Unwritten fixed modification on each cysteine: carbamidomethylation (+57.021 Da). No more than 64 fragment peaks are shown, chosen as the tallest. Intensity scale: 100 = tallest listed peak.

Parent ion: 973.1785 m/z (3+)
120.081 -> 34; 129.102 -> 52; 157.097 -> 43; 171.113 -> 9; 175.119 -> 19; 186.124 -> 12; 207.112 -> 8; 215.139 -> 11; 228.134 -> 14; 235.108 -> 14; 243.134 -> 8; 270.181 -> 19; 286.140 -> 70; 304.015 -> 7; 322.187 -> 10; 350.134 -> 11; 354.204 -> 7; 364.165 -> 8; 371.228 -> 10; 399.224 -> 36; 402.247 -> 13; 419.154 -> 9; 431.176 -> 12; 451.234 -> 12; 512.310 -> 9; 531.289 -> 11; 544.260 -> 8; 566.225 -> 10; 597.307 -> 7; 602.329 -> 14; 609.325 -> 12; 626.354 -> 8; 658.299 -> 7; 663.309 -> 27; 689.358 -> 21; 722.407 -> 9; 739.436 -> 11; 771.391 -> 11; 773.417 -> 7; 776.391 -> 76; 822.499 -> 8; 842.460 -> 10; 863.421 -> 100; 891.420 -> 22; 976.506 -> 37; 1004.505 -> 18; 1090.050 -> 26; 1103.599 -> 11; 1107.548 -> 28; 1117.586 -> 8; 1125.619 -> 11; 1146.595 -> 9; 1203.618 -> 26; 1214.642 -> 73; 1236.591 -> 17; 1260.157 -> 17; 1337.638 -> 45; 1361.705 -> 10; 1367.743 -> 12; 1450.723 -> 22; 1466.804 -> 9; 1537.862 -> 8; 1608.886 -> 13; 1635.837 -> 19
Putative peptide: GVEIINITAEEIGKITEMISSSAENIR [0.99]
Molecular formula: C124H213N33O45S | Precursor mass error: +0.8 ppm | Explained intensity: 66% | Backbone bonds with an ion: 19 of 26 | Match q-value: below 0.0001 | Neutral mass: 2916.514 Da
What each peak is:
* 863.421 = y8
* 776.391 = y7
* 286.140 = b3
* 129.102 = a2
* 1337.638 = y12
* 157.097 = b2
* 976.506 = y9
* 399.224 = b4
* 1107.548 = y10
* 1090.050 = y20 2+
* 1203.618 = y22 2+
* 1450.723 = y13
* 689.358 = y6
* 1635.837 = y15
* 175.119 = y1
* 1236.591 = y11
* 1260.157 = y23 2+
* 602.329 = y5
* 228.134 = int(IN)
* 402.247 = y3
* 609.325 = b6-NH3
* 431.176 = int(TAEE)
* 186.124 = int(GK)
* 531.289 = y4
* 739.436 = b7
* 215.139 = int(IT)
* 371.228 = a4
* 512.310 = b5
* 1146.595 = y21 2+
* 722.407 = b7-NH3
* 171.113 = int(IG)
* 626.354 = b6
* 243.134 = int(EI)

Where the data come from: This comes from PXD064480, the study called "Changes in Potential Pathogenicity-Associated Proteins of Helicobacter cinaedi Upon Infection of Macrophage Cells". The sample originates from Helicobacter cinaedi CCUG 18818 = ATCC BAA-847. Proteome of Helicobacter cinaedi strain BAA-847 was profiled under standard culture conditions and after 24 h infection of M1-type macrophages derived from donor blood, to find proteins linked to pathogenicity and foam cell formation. Experimental condition: strain: ATCC BAA-847. Enzymatic digestion was performed using trypsin. The data come from Q Exactive HF.